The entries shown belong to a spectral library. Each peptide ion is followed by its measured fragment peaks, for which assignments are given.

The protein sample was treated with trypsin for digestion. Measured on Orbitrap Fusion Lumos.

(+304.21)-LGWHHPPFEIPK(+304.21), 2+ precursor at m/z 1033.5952
115.9599 7
153.2787 9
211.4951 8
215.2702 8
226.8119 23
226.8269 74
230.1700 9
255.5750 8
274.5820 8
275.5461 8
368.7672 8
371.8741 8
385.0593 7
418.2987 10 b1
471.2240 12 internal-PPFE
477.0687 10
548.3723 77 y2
584.3059 12 internal-PPFEI
661.3969 26 b3
661.4583 9 y3
770.4645 14 a4
798.4572 68 b4
891.5237 12
907.5215 32 a5
935.5203 66 b5
937.5529 10
962.4976 13
1036.9092 10
1131.6753 100 y7
1155.7233 12
1258.1595 10
1350.2303 8
1386.1606 9
1905.0381 16
1912.0520 11
Reliability: very high, 99%

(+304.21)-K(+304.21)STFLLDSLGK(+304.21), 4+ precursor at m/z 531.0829
120.0808 8 F immonium
201.1241 2 internal-SL
226.1632 3 y1 2+
226.8145 24
226.8305 17
229.1178 4 internal-LD
230.1692 6
233.1824 2
243.3926 3
279.7787 2
298.1382 4
303.5342 3
305.2140 11 tag ion
323.2255 7
340.6849 2
342.2012 2 internal-LLD
363.2359 2
369.2621 7 b1 2+
381.0718 2
388.2884 5
390.3036 7
412.7770 4 b2 2+
418.2983 54
436.2541 3
449.3040 3
451.3196 21 y1
454.2963 10 b3-H2O 2+
463.3023 25 b3 2+
508.3412 100 y2
522.8383 28
536.8356 82 b4 2+
579.3810 17
593.3779 80 b5 2+
601.3615 2
621.4271 8 y3
649.9203 12 b6 2+
657.4274 2
666.4142 2
680.3557 4
685.4185 5
707.4323 34 b7 2+
708.4454 7
736.9516 4
741.9448 16 b8-H2O 2+
750.9514 9 b8 2+
794.4024 6
823.4832 5 y5
900.5503 7
904.5537 5
906.5694 5
911.5331 2
927.7444 2
1023.6434 2
1024.6147 3
1155.8607 3
1252.7361 2
1258.7308 4
Reliability: very high, 99%

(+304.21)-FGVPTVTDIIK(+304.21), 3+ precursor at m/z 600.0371
181.0968 10 internal-PT-H2O
199.1076 4 internal-PT
201.1232 3 internal-TV
217.0817 3 internal-TD
226.8139 6
226.8297 6
230.1698 2
251.1207 2
270.1805 1
280.1650 4 internal-VPT-H2O
298.1398 2 internal-VTD-H2O
298.1763 2 internal-VPT
305.2146 3 tag ion
316.1492 1 internal-VTD
330.1658 2 internal-TDI
345.7272 1
353.2156 2
381.2130 7
388.2878 2
394.7346 4
399.2222 2 internal-PTVT
403.7404 3
404.2821 1
430.2712 4
444.2689 6
450.3175 3
451.3203 59 y1
452.2828 6 b1
494.7949 2
496.2390 7
503.7986 2
509.3047 21 b2
514.2498 8 internal-PTVTD
522.3561 1
563.4012 3
564.4042 59 y2
580.3782 18 a3
607.3712 5
608.3728 100 b3
677.4885 9 y3
690.4462 4
750.3914 2
762.4447 3
778.4796 2 a5
788.4622 22 b5-H2O
792.5153 8 y4
806.4730 21 b5
877.5488 2 a6
887.5320 1 b6-H2O
893.5629 5 y5
905.5430 3 b6
1121.6152 12 b8
Reliability: very high, 99%

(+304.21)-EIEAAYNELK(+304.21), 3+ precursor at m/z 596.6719
136.0755 52 Y immonium
216.0976 4 internal-NE-CO
226.0820 7 internal-NE-H2O
226.8218 33
230.1698 8
232.1770 3
233.0921 3
244.0924 12 internal-NE
278.0964 2
278.1127 10 internal-YN
305.2138 11 tag ion
323.2252 7
338.6948 10
356.2236 2
374.2139 16
388.2894 7
390.1295 5
404.2843 3
406.2600 3 a1
407.1562 5 internal-YNE
417.2288 4
418.2983 2
434.2566 23 b1
450.3171 3
451.3199 100 y1
504.8338 3
508.3409 3
519.3444 3 a2
547.3419 21 b2
564.4042 47 y2
612.3793 4
612.8063 3
648.3896 3 a3
675.4355 6 y3-H2O
676.3831 53 b3
676.4529 3
693.4459 14 y3
712.4350 4
719.4275 5 a4
747.4199 61 b4
765.3838 4
772.4465 2
790.4623 10 y4-NH3
800.4465 5 b5-H2O
807.4895 9 y4
815.0092 4
816.5038 4
817.0129 5
818.4564 77 b5
932.6037 2
953.5283 6 y5-NH3
970.5562 2 y5
981.5237 7 b6
1095.5643 2 b7
1155.8956 2
1467.8641 2
Reliability: very high, 99%

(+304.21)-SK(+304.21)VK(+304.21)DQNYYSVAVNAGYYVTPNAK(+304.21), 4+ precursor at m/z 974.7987
136.0757 14 Y immonium
202.6285 3
225.2809 3
226.4159 4
226.8149 38
226.8309 21
230.1694 4
243.1083 5 internal-QN
263.1386 4 internal-YV
267.3965 3
298.0545 3
304.7920 3
321.6781 3
358.7170 5 y4-NH3 2+
367.2297 28 y4 2+
374.3740 3
417.7519 15 y5 2+
451.3204 21 y1
490.9888 4 b5 3+
498.2282 4
522.3554 17 y2
566.2312 3
571.6854 8 b7 3+
631.2930 4
636.4001 18 y3
680.3930 7 b9 3+
680.7285 18
733.4512 100 y4
735.9780 19 b5 2+
736.7590 20
742.7648 30
766.1086 57 b12 3+
799.1284 24 b13 3+
834.4985 40 y5
837.1448 23 b14 3+
837.4771 40 b14 3+ isotope
861.1564 33
879.8308 21 b16 3+
919.5169 9
924.8536 10
933.5632 15 y6
934.5115 6
934.8585 4
938.5586 6 b8 2+
939.0591 8 b8 2+ isotope
1020.0946 9 b9 2+
1063.6028 10 b10 2+
1064.1053 20 b10 2+ isotope
1096.6287 6 y7
1097.6334 7 y7 isotope
1104.1283 6 b11-H2O 2+
1104.6390 10 b11-H2O 2+ isotope
1113.1416 12 b11 2+
1113.6432 24 b11 2+ isotope
1148.6532 23 b12 2+
1198.1921 9 b13 2+
1198.6875 18 b13 2+ isotope
1290.7303 7 b15 2+
1319.2341 7 b16 2+
1319.7485 14
1323.7275 4
1451.3076 4
1470.9409 5 b5
1927.8972 4
2947.7002 4
2981.6926 17
3337.8525 5
Reliability: very high, 99%